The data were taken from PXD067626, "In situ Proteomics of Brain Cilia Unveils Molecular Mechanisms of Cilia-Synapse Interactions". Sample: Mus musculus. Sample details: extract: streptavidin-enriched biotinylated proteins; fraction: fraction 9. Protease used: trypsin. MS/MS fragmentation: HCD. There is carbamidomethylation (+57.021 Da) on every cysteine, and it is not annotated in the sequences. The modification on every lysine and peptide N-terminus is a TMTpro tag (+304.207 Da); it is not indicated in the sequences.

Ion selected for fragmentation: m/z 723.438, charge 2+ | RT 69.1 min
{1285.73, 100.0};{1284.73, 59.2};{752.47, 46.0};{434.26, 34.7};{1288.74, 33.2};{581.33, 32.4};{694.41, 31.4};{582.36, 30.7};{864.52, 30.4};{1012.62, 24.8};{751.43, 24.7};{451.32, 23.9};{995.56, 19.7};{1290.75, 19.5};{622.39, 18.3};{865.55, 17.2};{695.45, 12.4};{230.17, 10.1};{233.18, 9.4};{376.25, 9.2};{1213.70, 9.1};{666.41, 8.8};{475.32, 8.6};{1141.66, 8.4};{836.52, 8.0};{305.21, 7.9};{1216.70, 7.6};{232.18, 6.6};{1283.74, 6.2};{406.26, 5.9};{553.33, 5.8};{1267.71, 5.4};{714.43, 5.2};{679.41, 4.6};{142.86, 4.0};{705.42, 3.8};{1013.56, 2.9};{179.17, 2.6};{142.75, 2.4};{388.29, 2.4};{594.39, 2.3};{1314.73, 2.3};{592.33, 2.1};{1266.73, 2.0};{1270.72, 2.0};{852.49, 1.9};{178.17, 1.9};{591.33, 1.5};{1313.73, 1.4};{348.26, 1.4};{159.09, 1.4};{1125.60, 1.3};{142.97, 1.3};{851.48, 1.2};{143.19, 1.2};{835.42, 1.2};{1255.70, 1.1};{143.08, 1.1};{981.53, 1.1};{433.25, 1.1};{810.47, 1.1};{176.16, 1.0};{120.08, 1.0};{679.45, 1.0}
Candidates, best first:
1. EFIGIMK	99%
Bonds covered: 6 of 6
Protein's organism: Mus musculus
Residues whose order the peaks leave open: none
Matched peaks: 120.08 -> immonium F; 305.21 -> whole tag; 406.26 -> a1; 434.26 -> b1; 451.32 -> y1; 553.33 -> a2; 581.33 -> b2; 582.36 -> y2; 666.41 -> a3; 694.41 -> b3; 695.45 -> y3; 714.43 -> precursor-H2O++; 751.43 -> b4; 752.47 -> y4; 836.52 -> a5; 864.52 -> b5; 865.55 -> y5; 995.56 -> b6; 1012.62 -> y6